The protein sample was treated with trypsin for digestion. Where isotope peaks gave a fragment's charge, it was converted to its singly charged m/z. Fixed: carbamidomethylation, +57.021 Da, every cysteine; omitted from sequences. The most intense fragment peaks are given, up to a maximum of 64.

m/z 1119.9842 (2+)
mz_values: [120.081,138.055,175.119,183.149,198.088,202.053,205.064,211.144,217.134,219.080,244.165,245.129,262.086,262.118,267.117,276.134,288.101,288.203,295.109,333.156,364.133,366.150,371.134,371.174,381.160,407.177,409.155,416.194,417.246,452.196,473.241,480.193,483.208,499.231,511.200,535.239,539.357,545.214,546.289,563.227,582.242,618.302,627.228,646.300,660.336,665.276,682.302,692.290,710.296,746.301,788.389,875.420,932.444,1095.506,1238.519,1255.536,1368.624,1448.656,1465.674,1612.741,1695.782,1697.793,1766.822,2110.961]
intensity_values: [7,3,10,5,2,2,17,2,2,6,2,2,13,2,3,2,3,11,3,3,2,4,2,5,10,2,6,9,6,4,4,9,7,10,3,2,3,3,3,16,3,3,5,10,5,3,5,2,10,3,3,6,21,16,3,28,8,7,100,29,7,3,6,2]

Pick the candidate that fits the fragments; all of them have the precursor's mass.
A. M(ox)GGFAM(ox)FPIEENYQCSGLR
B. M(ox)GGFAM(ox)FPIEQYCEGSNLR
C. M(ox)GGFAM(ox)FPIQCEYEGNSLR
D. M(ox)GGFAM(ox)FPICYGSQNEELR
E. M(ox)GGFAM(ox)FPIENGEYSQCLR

Result: D, M(ox)GGFAM(ox)FPICYGSQNEELR.

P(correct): 99%
Marked peaks: 120.081 -> immonium F, 175.119 -> y1, 183.149 -> internal PI-CO, 198.088 -> b3-CH4SO, 205.064 -> b2, 211.144 -> internal PI, 217.134 -> internal FP-CO, 219.080 -> internal AM(ox), 245.129 -> internal FP, 262.086 -> b3, 262.118 -> internal GGF, 267.117 -> internal M(ox)F-CO, 276.134 -> internal GFA, 288.203 -> y2, 295.109 -> internal M(ox)F, 333.156 -> internal GGFA, 366.150 -> internal FAM(ox), 371.174 -> internal PIC, 381.160 -> a4, 409.155 -> b4, 416.194 -> b5-CH4SO, 417.246 -> y3, 452.196 -> a5, 480.193 -> b5, 546.289 -> y4, 563.227 -> b6-CH4SO, 627.228 -> b6, 660.336 -> y5, 710.296 -> b7-CH4SO, 788.389 -> y6, 875.420 -> y7, 932.444 -> y8, 1095.506 -> y9, 1238.519 -> y10-NH3, 1255.536 -> y10, 1368.624 -> y11, 1448.656 -> y12-NH3, 1465.674 -> y12, 1612.741 -> y13, 1695.782 -> y14-CH4SO, 1766.822 -> y15-CH4SO